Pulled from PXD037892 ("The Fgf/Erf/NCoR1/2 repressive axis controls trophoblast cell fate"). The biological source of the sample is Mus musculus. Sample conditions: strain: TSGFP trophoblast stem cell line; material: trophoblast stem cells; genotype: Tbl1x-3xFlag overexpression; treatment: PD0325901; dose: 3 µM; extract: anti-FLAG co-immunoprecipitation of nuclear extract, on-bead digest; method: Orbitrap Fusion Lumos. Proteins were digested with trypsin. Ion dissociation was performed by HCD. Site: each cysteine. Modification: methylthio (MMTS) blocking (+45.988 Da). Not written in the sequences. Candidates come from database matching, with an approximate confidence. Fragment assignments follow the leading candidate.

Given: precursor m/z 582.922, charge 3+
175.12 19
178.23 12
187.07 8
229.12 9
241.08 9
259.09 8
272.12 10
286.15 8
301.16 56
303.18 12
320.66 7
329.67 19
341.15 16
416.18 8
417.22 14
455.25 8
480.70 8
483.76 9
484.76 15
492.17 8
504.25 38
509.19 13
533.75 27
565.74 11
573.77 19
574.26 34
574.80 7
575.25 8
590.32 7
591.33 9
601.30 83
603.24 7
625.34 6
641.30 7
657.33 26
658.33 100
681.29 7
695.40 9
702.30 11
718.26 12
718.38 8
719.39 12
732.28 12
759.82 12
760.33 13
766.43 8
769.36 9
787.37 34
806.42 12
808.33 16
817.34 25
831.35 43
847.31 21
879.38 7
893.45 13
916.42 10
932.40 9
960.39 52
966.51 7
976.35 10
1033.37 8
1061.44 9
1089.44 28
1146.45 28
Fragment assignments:
m/z 175.12: y1
m/z 303.18: y2
m/z 417.22: y3
m/z 504.25: y4
m/z 601.30: y5
m/z 301.16: y5++
m/z 658.33: y6
m/z 329.67: y6++
m/z 787.37: y7
m/z 916.42: y8
m/z 759.82: y13++
m/z 817.34: y14++
m/z 229.12: b2
m/z 702.30: b6
m/z 831.35: b7
m/z 416.18: b7++
m/z 960.39: b8
m/z 480.70: b8++
m/z 1089.44: b9
m/z 1146.45: b10
m/z 286.15: y2-NH3
m/z 641.30: y6-NH3
m/z 320.66: y6-H2O++
m/z 769.36: y7-H2O
m/z 808.33: y14-H2O++
m/z 932.40: a8
m/z 1061.44: a9
m/z 187.07: int(EG)
m/z 241.08: int(EE-H2O)
m/z 259.09: int(EE)
m/z 760.33: y13++ M+1
Assignment: IDDRDSEEEGPSNQR - 99%
Modified residues: none
Theoretical neutral mass: 1745.7452 Da
Intensity explained: 64%
Neutral mass: 1745.744 Da
Residues the ladder does not order: D3-S6
Further peaks fit a co-eluting peptide: AEAEAAAIHGAR (2+), giving b3 272.12, y7 695.40, y8 766.43, y10 966.51